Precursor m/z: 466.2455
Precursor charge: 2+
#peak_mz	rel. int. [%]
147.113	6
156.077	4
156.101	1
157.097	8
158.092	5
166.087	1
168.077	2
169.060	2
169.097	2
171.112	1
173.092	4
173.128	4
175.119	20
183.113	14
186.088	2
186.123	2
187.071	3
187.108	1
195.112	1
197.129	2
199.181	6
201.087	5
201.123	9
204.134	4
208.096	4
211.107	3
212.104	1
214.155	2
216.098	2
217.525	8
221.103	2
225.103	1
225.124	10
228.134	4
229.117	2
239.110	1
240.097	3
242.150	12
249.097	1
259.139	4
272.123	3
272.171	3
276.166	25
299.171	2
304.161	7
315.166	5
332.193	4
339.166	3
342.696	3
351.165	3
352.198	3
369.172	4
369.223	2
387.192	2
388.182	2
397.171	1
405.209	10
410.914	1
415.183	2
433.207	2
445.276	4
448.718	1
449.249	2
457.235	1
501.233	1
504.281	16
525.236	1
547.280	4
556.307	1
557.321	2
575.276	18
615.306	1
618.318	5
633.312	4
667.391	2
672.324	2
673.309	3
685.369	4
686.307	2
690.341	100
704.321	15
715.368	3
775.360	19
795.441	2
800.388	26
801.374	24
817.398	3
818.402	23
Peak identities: y1 at 175.119 | y2 at 276.166 | y3 at 405.209 | y4 at 504.281 | y6 at 690.341 | y7 at 818.402 | b2 at 242.150 | b3 at 299.171 | y1-NH3 at 158.092 | y2-NH3 at 259.139 | y3-NH3 at 388.182 | y5-H2O at 615.306 | y6-NH3 at 673.309 | y7-H2O at 800.388 | y7-NH3 at 801.374 | b2-NH3 at 225.124 | a2 at 214.155 | prec-H2O++ at 457.235 | internal GE-H2O at 169.060 | internal QG at 186.088 | internal GE at 187.071 | internal EV-CO at 201.123 | internal EV-H2O at 211.107 | internal EV at 229.117 | internal GEVE at 415.183
Likeliest peptide: IQGEVETR (very high)
Mods: none; Molecular formula: C38H66N12O15; Calculated mass: 930.4771 Da; Precursor error: -0.7 ppm; From protein: Nuclear envelope integral membrane protein 1 (NEMP1, O14524); Position in protein: 349-356; Taxon: Homo sapiens; Order not fixed by the main ion series: none

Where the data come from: Species sampled: Homo sapiens. Peptides were generated by digestion with trypsin. For these measurements the instrument was Q Exactive HF. Charge deconvolution was applied to those fragments whose charge was readable.